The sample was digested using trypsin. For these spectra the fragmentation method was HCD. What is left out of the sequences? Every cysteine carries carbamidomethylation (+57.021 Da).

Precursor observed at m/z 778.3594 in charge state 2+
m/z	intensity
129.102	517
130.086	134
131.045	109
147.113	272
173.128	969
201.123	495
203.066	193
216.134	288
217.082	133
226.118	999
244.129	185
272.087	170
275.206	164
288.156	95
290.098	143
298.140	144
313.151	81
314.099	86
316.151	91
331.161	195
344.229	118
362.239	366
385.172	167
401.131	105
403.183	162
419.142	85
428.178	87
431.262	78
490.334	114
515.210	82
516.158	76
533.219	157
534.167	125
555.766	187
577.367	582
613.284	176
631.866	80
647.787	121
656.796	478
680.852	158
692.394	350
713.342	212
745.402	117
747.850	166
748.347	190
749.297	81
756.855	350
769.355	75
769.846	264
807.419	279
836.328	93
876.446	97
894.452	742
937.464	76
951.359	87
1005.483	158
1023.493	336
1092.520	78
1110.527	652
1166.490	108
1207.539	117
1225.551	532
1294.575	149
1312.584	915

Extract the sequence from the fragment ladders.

Taking the precursor at m/z 778.3594 with its charge of 2+, we get a neutral mass of 1554.704 Da.

The y ions, taken from the C-terminus, build up from water plus a proton (19.018):
y1 147.113: +128.095 = K
y2 275.206: +128.093 = K
y3 362.239: +87.033 = S
y4 490.334: +128.095 = K
y5 577.367: +87.033 = S
y6 692.394: +115.027 = D
y7 807.419: +115.025 = D
y8 894.452: +87.033 = S
y9 1023.493: +129.041 = E
y10 1110.527: +87.034 = S
y11 1225.551: +115.024 = D
y12 1312.584: +87.033 = S
Gap from the last y ion to MH+: 243.13 = perhaps D + K, or R + S (order unknown)

The b-ion series, read from the N-terminus, with a start of 1.007 (one proton):
b1 131.045: +130.038 = S with the terminal +43.01
b2 244.129: +113.084 = L/I
b3 331.161: +87.032 = S
b5 533.219: +202.058 = perhaps A + M, or D + S (order unknown)
b7 749.297: +216.078 = perhaps D + T, or E + S (order unknown)

Assigned peptide (+43.01)-SLSDSESDDSKSKK, theoretical mass 1554.701 Da. Note that the steps do not separate L from I.

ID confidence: almost certain, 99%
Fragment matches:
- y1, 147.113
- y2, 275.206
- y3, 362.239
- y4, 490.334
- y5, 577.367
- y6, 692.394
- y7, 807.419
- y8, 894.452
- y9, 1023.493
- y10, 1110.527
- y10++, 555.766
- y11, 1225.551
- y11++, 613.284
- y12, 1312.584
- y12++, 656.796
- y13++, 713.342
- b1, 131.045
- b2, 244.129
- b3, 331.161
- b5, 533.219
- b7, 749.297
- y1-H2O, 129.102
- y1-NH3, 130.086
- y3-H2O, 344.229
- y8-H2O, 876.446
- y9-H2O, 1005.483
- y10-H2O, 1092.520
- y11-H2O, 1207.539
- y12-H2O, 1294.575
- y12-H2O++, 647.787
- b2-H2O, 226.118
- b3-H2O, 313.151
- b4-H2O, 428.178
- b5-H2O, 515.210
- a2, 216.134
- prec-H2O++, 769.355
- prec-NH3++, 769.846
- int LS-CO, 173.128
- int LS, 201.123
- int SD, 203.066
- int SE, 217.082
- int SDS-H2O, 272.087
- int SDS, 290.098
- int LSD-H2O, 298.140
- int LSD, 316.151
- int LSDS, 403.183
- int SDSE, 419.142
- int SKSK, 431.262